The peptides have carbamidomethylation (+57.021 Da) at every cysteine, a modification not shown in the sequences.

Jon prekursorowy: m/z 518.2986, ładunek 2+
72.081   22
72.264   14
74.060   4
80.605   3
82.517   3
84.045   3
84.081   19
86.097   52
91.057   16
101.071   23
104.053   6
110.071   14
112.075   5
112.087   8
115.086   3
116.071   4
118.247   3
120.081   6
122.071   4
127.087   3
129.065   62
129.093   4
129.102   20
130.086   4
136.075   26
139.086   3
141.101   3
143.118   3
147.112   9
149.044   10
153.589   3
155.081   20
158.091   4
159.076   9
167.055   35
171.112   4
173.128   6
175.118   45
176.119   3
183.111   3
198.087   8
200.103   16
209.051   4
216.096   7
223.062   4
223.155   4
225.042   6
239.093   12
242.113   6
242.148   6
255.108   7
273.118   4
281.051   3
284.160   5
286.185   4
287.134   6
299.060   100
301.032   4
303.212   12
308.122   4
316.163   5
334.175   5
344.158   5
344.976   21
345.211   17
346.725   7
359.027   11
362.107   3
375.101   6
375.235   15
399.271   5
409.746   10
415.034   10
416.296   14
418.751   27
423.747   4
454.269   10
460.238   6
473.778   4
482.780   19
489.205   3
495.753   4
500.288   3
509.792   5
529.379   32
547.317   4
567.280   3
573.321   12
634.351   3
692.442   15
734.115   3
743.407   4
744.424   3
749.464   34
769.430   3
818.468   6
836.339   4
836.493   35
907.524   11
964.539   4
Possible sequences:
#1 AGASGYLLKR (prob. 0.99)
Modifications: none
Calculated mass: 1034.5873 Da
Precursor mass error: -4.5 ppm
Bond coverage: 9 of 9
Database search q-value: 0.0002
Protein match: Response regulator, LuxR family (NITMOv2_4038, A0A0K2GIJ7)
Residues: 96-105
Organism: Nitrospira moscoviensis
Peaks accounted for:
m/z 84.081: imm(K-17)
m/z 86.097: imm(L/I)
m/z 101.071: a2
m/z 112.087: imm(R-17)
m/z 129.065: b2
m/z 136.075: imm(Y)
m/z 158.091: y1-17
m/z 159.076: internal AS
m/z 175.118: y1
m/z 198.087: internal GAS-18
m/z 200.103: b3
m/z 216.096: internal GAS
m/z 273.118: internal GASG
m/z 286.185: y2-17
m/z 287.134: b4
m/z 303.212: y2
m/z 308.122: internal SGY
m/z 316.163: a5
m/z 334.175: internal GYL
m/z 344.158: b5
m/z 346.725: y5^2+
m/z 375.235: y6^2+
m/z 399.271: y3-17
m/z 409.746: y7-18^2+
m/z 416.296: y3
m/z 418.751: y7^2+
m/z 454.269: y8^2+
m/z 473.778: y9-18^2+
m/z 482.780: y9^2+
m/z 489.205: b6-18
m/z 529.379: y4
m/z 692.442: y5
m/z 749.464: y6
m/z 836.493: y7
m/z 907.524: y8

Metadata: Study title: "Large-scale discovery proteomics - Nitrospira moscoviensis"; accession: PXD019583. Species: Nitrospira moscoviensis. Recorded for this sample: run type: fraction series; strain: M-1; genome: NZ_CP011801.1; material: cells; medium: NOB mineral salts medium with nitrite; setting: membrane bioreactor, steady state; extract: soluble protein fraction, high pH reversed-phase fractionated; fraction: high pH fraction 3. Enzyme: trypsin. Measured on Q Exactive.